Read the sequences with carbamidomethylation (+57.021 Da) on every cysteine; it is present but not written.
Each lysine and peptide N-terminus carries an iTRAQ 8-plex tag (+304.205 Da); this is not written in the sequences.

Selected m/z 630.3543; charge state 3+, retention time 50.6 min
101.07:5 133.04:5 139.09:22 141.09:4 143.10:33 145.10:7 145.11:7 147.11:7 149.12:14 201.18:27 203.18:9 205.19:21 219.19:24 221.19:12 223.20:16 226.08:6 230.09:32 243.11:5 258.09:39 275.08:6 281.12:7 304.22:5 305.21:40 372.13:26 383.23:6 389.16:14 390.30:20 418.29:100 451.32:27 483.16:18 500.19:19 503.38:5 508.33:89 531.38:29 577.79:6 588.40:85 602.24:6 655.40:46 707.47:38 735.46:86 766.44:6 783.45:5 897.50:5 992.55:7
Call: ILGFPCNQFGK
Reliability: high, 99%
Modified residues: only the fixed ones
Intensity explained: 69%
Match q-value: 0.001
From protein: Glutathione peroxidase (A0A1X8VCI6)
Observed mass: 1888.041 Da
Residues the ladder does not order: P5-C6
Labelled peaks: 101.07 Q immonium, 133.04 C(cam) immonium, 230.09 PC-CO internal, 258.09 PC internal, 275.08 CN internal, 372.13 PCN internal, 390.30 a(1), 418.29 b(1), 451.32 y(1), 500.19 PCNQ internal, 503.38 a(2), 508.33 y(2), 531.38 b(2), 577.79 y(7)²⁺, 588.40 b(3), 655.40 y(3), 707.47 a(4), 735.46 b(4), 766.44 y(4)-NH3, 783.45 y(4), 897.50 y(5), 992.55 b(6)

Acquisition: Proteins were subjected to digestion with trypsin. Instrument: Q Exactive.